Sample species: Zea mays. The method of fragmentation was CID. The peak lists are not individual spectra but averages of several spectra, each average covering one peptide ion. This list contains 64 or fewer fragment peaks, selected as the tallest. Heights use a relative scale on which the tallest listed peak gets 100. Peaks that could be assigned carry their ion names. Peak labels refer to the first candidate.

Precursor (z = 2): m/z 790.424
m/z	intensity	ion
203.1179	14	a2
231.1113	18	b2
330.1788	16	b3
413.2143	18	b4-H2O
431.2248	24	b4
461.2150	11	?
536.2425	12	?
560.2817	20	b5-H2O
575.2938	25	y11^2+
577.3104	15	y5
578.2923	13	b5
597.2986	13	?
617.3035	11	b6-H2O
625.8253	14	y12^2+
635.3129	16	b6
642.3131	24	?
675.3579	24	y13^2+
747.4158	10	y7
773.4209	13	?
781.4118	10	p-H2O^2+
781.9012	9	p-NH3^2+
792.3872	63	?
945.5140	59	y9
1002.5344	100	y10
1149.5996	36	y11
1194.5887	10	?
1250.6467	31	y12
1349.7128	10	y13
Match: MVVTFGPTGLTTEVK, very strong
Chemical formula: C71H118N16O22S; Bond coverage: 7 of 14; Protein: Elongation factor 1-alpha (EF1A, Q41803); Protein's organism: Zea mays